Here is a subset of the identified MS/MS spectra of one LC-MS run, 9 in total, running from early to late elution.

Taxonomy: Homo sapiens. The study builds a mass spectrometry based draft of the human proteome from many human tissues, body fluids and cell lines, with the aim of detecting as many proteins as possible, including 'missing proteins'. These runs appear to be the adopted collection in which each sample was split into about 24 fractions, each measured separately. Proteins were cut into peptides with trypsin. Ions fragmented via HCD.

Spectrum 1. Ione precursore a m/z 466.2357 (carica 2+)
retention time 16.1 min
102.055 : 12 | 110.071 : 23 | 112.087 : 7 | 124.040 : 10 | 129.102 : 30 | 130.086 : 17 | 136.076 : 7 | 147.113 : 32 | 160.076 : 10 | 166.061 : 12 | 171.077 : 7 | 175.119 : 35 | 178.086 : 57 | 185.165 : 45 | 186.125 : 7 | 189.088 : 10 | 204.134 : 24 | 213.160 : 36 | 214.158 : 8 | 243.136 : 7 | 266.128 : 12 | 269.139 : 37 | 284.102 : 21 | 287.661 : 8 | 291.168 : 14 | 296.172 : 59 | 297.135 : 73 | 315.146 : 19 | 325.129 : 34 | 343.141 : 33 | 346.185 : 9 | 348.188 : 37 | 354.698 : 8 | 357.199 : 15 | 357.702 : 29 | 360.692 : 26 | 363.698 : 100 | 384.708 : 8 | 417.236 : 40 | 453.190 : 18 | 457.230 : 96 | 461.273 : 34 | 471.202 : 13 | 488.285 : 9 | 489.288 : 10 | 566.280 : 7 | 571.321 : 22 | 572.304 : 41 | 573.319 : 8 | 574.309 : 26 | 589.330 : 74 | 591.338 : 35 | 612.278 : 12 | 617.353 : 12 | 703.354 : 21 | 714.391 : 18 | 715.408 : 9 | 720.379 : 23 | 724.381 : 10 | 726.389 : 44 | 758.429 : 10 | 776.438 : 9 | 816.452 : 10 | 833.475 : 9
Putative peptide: (+42.01)-YHQIGSGK
Match probability: 0.99
Elemental formula: C41H62N12O13
Intensity explained: 50%
Residues whose order the peaks leave open: none
Labelled peaks:
363.70,y7^2+
457.23,prec-H2O^2+
589.33,y6
178.09,a1
726.39,y7
572.30,y6-NH3
348.19,y4
325.13,b2-H2O
461.27,y5
343.14,b2
147.11,y1
129.10,y1-H2O
204.13,y2
110.07,immonium H
571.32,y6-H2O
315.15,a2
453.19,b3-H2O
130.09,y1-NH3
291.17,y3
471.20,b3
136.08,immonium Y
186.13,y2-H2O

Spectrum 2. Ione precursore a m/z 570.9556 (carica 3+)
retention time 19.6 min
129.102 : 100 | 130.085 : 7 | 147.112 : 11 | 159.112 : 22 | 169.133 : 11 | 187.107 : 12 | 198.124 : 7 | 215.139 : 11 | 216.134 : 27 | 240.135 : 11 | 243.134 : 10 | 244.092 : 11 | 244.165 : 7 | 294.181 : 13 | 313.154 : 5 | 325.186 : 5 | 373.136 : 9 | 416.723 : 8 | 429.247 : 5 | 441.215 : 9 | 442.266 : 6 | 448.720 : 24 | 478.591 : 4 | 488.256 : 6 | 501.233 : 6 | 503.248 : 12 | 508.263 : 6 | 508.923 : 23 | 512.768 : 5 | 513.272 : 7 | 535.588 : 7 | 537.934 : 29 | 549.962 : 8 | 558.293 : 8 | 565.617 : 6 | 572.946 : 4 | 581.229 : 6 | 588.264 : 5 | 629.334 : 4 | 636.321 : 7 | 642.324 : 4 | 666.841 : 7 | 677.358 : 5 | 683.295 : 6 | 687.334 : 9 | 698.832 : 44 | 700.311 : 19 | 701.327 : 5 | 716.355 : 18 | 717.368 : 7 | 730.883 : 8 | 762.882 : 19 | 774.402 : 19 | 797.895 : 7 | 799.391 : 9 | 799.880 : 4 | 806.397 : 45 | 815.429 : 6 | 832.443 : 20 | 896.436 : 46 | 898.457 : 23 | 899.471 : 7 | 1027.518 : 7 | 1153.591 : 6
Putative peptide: VSKNEEKPVQMM(+15.99)FK
Match probability: 0.90
Other possibilities: VSKNEEKPVQM(+15.99)MFK (prob. 0.10)
The site of the modification is ambiguous.
Elemental formula: C74H123N19O23S2
Intensity explained: 68%
Residues whose order the peaks leave open: Q10-M11
Labelled peaks for the first candidate:
129.10,y1-H2O
896.44,y7
806.40,y13^2+
698.83,y11^2+
537.93,y13^3+
448.72,y7^2+
508.92,y12^3+
159.11,a2
832.44,y7-CH4SO
774.40,y13-CH4SO^2+
700.31,y5
762.88,y12^2+
294.18,y2
187.11,b2
147.11,y1
799.39,y6
441.22,y3
687.33,b6
373.14,internal-NEE
416.72,y7-CH4SO^2+
558.29,b5
730.88,y12-CH4SO^2+
636.32,y5-CH4SO
130.09,y1-NH3
797.90,y13-NH3^2+
501.23,internal-KNEE
683.30,y5-NH3
815.43,b7
1153.59,y9
325.19,internal-PVQ
512.77,y8^2+
429.25,b4

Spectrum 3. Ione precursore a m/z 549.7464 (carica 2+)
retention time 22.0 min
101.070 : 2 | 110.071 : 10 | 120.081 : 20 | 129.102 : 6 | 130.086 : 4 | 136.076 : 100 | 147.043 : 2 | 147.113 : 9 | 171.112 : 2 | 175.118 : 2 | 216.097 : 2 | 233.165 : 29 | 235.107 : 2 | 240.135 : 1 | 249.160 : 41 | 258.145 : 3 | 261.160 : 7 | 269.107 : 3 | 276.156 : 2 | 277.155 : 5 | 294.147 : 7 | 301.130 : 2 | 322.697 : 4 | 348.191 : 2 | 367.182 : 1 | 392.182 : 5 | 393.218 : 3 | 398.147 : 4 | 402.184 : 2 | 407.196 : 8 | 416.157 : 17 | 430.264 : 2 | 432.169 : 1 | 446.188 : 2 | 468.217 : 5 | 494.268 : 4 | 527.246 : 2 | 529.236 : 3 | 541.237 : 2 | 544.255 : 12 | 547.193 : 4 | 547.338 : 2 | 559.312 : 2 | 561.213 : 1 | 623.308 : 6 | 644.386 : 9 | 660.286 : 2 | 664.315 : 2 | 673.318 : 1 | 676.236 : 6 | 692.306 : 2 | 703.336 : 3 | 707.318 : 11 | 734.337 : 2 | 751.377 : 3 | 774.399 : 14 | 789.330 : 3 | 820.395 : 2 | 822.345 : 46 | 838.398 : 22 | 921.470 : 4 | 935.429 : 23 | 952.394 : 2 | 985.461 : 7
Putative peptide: YLDYHMEK
Match probability: 0.90
Elemental formula: C50H71N11O15S
Intensity explained: 63%
Residues whose order the peaks leave open: none
Labelled peaks:
136.08,immonium Y
822.35,y6
249.16,a2
935.43,y7
416.16,internal-DYH
544.26,y4
707.32,y5
110.07,immonium H
147.11,y1
407.20,y3
129.10,y1-H2O
468.22,y7^2+
277.16,b2
392.18,b3
130.09,y1-NH3
547.19,internal-DYHM
398.15,internal-HME
258.15,y2-H2O
269.11,internal-HM
301.13,internal-YH
276.16,y2
692.31,b5
541.24,prec-NH3^2+
952.39,b7
432.17,internal-YHM
561.21,internal-YHME

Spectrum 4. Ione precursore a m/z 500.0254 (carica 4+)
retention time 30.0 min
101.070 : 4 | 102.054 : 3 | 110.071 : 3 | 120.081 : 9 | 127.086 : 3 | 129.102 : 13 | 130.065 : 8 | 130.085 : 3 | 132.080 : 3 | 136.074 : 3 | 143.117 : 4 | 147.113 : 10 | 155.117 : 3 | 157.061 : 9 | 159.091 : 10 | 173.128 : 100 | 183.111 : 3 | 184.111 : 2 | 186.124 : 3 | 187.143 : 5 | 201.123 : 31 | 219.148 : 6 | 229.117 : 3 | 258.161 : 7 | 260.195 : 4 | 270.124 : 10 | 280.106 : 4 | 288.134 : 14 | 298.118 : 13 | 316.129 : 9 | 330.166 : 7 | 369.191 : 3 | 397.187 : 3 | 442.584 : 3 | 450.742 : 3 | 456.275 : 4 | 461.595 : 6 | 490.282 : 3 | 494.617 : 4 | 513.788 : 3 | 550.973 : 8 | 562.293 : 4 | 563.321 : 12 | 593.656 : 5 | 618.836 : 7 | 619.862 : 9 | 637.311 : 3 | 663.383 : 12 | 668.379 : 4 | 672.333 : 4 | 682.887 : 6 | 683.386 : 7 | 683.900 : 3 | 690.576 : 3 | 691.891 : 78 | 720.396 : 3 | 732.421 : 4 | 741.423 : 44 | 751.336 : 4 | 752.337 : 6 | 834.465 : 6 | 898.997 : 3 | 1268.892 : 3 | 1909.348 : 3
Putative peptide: TVEWVGSLVDRHKETLK
Match probability: 0.99
Elemental formula: C89H145N25O27
Intensity explained: 74%
Residues whose order the peaks leave open: T1-V2, R11-K13, E14-T15
Labelled peaks:
173.13,a2
691.89,y12^2+
741.42,y13^2+
201.12,b2
288.13,internal-EW-CO
129.10,y1-H2O
298.12,internal-EW-H2O
663.38,y11^2+
563.32,y9^2+
147.11,y1
159.09,immonium W
316.13,internal-EW
619.86,y10^2+
330.17,b3
683.39,y12-H2O^2+ isotope
682.89,y12-H2O^2+
461.60,y12^3+
834.47,y14^2+
456.28,y7^2+
672.33,b6
260.20,y2
732.42,y13-H2O^2+
494.62,y13^3+
130.09,y1-NH3
110.07,immonium H
513.79,y8^2+
442.58,y11^3+
490.28,y4
229.12,internal-VE
102.05,immonium E
183.11,b2-H2O

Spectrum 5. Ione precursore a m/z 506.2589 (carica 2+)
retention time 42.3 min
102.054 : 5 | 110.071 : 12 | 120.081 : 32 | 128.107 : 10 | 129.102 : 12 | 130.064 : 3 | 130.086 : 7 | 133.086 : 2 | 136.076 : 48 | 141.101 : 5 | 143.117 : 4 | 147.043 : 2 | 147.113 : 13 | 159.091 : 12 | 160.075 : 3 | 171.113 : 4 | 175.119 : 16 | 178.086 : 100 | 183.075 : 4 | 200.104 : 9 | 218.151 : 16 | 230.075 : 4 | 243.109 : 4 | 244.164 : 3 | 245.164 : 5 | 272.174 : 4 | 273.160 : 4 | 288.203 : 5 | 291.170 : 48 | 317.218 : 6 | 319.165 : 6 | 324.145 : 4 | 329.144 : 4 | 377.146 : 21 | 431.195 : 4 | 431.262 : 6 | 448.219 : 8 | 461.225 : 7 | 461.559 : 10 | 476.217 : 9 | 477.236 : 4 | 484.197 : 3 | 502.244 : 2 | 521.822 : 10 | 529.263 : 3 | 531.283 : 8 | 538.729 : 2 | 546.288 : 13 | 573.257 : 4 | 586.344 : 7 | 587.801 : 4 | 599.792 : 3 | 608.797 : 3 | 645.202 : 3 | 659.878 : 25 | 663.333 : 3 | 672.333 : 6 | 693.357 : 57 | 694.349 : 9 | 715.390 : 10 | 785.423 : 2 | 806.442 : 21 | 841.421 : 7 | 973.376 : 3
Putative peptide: (+42.01)-YIFDNVAK
Match probability: 0.99
Elemental formula: C48H70N10O14
Intensity explained: 64%
Residues whose order the peaks leave open: none
Labelled peaks:
178.09,a1
693.36,y6
291.17,a2
136.08,immonium Y
120.08,immonium F
377.15,internal-FDN
806.44,y7
218.15,y2
546.29,y5
147.11,y1
129.10,y1-H2O
476.22,internal-FDNV
448.22,b3-H2O
130.09,y1-NH3
319.17,b2
431.26,y4
317.22,y3
171.11,internal-VA
329.14,internal-DNV
230.08,internal-DN
143.12,internal-VA-CO
529.26,y5-NH3

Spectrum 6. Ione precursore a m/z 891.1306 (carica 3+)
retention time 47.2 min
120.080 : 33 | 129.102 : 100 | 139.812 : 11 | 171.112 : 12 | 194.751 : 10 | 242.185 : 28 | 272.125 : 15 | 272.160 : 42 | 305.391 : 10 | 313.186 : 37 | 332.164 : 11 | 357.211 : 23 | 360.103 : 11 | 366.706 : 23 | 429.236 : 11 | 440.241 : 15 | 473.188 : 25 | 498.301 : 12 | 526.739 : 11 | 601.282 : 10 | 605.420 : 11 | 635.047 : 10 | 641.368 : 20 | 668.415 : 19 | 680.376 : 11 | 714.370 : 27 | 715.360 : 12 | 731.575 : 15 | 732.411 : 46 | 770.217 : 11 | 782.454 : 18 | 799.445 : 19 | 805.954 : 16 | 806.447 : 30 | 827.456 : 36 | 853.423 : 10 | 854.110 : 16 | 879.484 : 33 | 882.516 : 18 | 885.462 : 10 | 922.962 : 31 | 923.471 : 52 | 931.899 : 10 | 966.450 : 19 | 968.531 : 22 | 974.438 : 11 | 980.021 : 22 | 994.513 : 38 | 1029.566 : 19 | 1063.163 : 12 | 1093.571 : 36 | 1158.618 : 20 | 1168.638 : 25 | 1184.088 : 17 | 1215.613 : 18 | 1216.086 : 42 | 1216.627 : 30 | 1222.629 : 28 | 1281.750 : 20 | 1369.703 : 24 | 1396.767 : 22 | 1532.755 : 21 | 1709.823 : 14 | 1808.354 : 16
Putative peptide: LKDEDLLPSKYFEVDFPM(+15.99)IVTR
Match probability: 0.99
Elemental formula: C123H191N27O37S
Intensity explained: 46%
Residues whose order the peaks leave open: L1-K2, E4-D5, P8-K10, P17-R22
Labelled peaks:
923.47,y15^2+ isotope
732.41,y6
994.51,y8
313.19,internal-PSK
1093.57,y9
827.46,b7
120.08,immonium F
879.48,y7
922.96,y15^2+
1222.63,y10
242.19,b2
714.37,b6
473.19,internal-DEDL
1369.70,y11
357.21,b3
366.71,y6^2+
1532.76,y12
1158.62,y10-CH4SO
668.42,y6-CH4SO
1215.61,y20^2+
440.24,y7^2+
360.10,internal-DED
601.28,b5
885.46,prec-NH3^3+

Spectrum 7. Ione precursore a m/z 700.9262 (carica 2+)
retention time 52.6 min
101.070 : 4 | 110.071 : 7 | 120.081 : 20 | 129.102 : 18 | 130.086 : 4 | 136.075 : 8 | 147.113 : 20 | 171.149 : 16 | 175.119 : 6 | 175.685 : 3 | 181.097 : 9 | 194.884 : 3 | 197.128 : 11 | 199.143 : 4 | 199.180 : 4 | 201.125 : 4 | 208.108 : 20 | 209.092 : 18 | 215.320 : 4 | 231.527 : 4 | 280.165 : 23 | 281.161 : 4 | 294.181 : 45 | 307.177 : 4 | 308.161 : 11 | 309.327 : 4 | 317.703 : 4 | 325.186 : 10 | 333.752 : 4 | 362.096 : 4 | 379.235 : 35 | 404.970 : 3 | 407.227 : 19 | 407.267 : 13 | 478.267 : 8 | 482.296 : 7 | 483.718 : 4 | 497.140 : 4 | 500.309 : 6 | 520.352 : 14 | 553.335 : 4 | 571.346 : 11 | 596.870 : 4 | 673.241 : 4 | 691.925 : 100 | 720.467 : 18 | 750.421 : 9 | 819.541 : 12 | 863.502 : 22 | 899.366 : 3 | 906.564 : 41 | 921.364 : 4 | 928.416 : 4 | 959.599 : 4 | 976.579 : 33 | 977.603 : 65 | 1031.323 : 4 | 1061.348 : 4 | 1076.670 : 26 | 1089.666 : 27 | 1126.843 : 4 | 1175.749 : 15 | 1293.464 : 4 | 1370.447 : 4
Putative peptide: QPVVASVSLLIFK
Match probability: 0.99
Elemental formula: C67H113N15O17
Intensity explained: 76%
Residues whose order the peaks leave open: Q1-P2, S8-L9
Labelled peaks:
691.93,prec-H2O^2+
977.60,y9
294.18,y2
906.56,y8
976.58,b10-H2O
1089.67,b11-H2O
1076.67,y10
863.50,b9-H2O
120.08,immonium F
208.11,b2-H2O
147.11,y1
407.23,b4-NH3
129.10,y1-H2O
720.47,y6
209.09,b2-NH3
171.15,internal-VV-CO
1175.75,y11
520.35,y4
407.27,y3
819.54,y7
308.16,b3-NH3
197.13,internal-PV
325.19,b3
750.42,b8-H2O
478.27,b5-NH3
130.09,y1-NH3
307.18,b3-H2O
959.60,y9-H2O
201.13,internal-SL
553.34,internal-PVVASV
199.14,internal-VV
101.07,a1

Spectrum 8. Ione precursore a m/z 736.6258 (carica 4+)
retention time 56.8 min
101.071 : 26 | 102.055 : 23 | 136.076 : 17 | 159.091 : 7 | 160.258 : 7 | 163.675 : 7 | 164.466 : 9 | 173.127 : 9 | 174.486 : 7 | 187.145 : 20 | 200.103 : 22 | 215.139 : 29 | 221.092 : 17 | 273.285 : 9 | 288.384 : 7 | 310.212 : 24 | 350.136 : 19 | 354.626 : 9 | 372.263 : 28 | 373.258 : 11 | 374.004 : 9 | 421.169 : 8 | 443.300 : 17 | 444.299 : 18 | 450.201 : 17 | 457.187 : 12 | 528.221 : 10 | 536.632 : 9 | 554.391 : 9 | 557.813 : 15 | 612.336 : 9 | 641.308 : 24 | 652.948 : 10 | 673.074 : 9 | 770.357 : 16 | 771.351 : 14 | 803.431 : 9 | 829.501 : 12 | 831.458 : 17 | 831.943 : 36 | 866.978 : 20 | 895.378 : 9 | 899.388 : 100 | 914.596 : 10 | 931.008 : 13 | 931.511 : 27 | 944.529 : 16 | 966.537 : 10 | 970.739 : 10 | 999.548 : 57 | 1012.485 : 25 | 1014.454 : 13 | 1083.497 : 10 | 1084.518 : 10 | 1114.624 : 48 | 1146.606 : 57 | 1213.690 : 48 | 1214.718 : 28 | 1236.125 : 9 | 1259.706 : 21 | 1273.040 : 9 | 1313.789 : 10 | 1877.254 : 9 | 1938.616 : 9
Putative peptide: DGHFALEELAQAGYEVVGLDWTVAPKK
Match probability: 0.99
Elemental formula: C135H203N33O41
Intensity explained: 55%
Residues whose order the peaks leave open: D1-F4, G13-V16, G18-L19, T22-V23, P25-K27
Labelled peaks:
899.39,b8
1213.69,y11
1114.62,y10
215.14,y6^3+
372.26,y3
931.51,y17^2+ isotope
101.07,immonium Q
1012.49,b9
641.31,b6
102.06,immonium E
200.10,internal-AQ
866.98,y16^2+
350.14,internal-GYE
136.08,immonium Y
831.46,y15^2+
450.20,b8^2+
221.09,internal-GY
443.30,y4
770.36,b7
944.53,y8
557.81,y10^2+
931.01,y17^2+
457.19,b4
829.50,y7
528.22,b5
966.54,y18^2+
1083.50,b10
159.09,immonium W

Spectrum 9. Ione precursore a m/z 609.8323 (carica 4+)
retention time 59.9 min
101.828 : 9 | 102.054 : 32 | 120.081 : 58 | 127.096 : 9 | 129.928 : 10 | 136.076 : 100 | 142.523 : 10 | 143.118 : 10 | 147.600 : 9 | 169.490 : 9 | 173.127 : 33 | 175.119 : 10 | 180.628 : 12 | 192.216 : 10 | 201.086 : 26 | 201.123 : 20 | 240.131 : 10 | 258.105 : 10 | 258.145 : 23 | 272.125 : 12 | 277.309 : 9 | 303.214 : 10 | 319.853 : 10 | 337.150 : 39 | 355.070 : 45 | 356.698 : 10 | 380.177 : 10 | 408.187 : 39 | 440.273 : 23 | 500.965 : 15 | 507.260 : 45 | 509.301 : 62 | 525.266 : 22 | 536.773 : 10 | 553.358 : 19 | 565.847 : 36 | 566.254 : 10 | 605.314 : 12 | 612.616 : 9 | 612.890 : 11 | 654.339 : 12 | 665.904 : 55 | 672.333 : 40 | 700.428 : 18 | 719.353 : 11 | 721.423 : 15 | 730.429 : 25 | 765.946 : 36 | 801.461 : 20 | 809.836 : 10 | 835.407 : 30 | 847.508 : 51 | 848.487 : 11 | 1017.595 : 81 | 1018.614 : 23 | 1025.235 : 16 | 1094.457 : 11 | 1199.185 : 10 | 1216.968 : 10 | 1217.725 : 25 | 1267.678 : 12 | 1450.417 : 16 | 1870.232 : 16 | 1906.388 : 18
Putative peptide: EPQAVFYAAEISIGLFFLHKR
Match probability: 0.99
Elemental formula: C117H174N28O29
Intensity explained: 70%
Residues whose order the peaks leave open: E1-V5, G14-L15
Labelled peaks:
136.08,immonium Y
1017.60,y8
509.30,y8^2+
120.08,immonium F
665.90,y11^2+
847.51,y6
507.26,b5-H2O
672.33,b6
337.15,b3-H2O
408.19,b4-H2O
765.95,y13^2+
565.85,y9^2+
173.13,internal-IS-CO
102.05,a1
835.41,b7
201.09,internal-AE
1217.73,y10
730.43,y12^2+
440.27,y3
258.15,internal-SIG
525.27,b5
201.12,internal-IS
801.46,y14^2+
553.36,y4
700.43,y5
721.42,y12-H2O^2+
272.13,internal-AAE
303.21,y2
175.12,y1